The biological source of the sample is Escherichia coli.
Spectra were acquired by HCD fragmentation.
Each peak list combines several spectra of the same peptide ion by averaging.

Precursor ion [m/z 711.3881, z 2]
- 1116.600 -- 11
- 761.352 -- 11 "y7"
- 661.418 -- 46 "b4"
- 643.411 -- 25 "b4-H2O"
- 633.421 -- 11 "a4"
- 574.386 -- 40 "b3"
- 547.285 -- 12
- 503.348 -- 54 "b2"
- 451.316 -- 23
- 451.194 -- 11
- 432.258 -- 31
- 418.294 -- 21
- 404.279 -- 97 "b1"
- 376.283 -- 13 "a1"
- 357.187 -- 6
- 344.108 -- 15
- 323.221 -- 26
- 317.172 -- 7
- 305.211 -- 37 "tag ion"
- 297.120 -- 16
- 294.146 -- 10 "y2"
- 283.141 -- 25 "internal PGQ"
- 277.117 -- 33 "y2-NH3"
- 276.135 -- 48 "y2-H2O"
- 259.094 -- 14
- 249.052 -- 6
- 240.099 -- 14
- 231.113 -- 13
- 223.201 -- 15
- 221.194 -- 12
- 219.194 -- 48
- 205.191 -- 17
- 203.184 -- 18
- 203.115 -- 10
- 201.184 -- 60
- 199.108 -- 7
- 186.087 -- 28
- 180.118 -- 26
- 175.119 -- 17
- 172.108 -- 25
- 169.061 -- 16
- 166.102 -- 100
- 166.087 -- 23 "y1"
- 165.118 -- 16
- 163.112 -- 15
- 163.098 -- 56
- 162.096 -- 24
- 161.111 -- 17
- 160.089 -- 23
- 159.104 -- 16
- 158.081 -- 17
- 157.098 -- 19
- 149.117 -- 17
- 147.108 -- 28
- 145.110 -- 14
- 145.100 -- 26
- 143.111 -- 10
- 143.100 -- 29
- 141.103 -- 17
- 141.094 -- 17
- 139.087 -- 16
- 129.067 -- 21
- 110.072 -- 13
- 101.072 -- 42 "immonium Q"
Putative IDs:
- [+304.2054]-VVASPGQGQQF	secure
Formula: C56[13C]7H100N17[15N]O19 | Calculated mass: 1420.7617 Da | Order taken from the database: P5-Q9